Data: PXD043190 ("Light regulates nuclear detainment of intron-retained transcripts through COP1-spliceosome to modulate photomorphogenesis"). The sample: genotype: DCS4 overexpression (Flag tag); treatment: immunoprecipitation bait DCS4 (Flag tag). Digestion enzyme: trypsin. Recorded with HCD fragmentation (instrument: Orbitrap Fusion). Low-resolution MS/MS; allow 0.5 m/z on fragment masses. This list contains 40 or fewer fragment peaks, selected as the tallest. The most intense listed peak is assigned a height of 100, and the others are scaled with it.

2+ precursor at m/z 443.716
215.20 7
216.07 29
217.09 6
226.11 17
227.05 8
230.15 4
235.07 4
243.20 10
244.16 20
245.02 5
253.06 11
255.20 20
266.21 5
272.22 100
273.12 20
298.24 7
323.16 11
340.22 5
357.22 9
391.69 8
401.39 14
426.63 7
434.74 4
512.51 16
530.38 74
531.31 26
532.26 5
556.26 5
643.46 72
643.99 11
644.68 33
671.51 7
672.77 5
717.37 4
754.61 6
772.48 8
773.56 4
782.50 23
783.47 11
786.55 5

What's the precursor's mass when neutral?
Applying (m/z − 1.00728) × 2 yields 885.417 Da.

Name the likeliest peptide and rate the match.
1. NELEEPR (0.99)

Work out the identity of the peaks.
a2: 216.07
b2-H2O: 226.11
b2: 244.16
y2-NH3: 255.20
y2: 272.22
b3-NH3: 340.22
b3: 357.22
y3: 401.39
y4: 530.38
y4 isotope: 531.31
y5: 643.46
y6: 772.48
y6 isotope: 773.56

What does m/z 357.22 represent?
You are looking at b3 at m/z 357.22, which corresponds to the first 3 residues (NEL), charge 1+.

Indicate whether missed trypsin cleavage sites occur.
Missed sites: 0.

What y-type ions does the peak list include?
y2, y3, y4, y5 and y6.

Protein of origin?
Guanine nucleotide exchange factor SPIKE 1 (SPK1, Q8SAB7), residues 1716 to 1722 (shared; other genes: 2).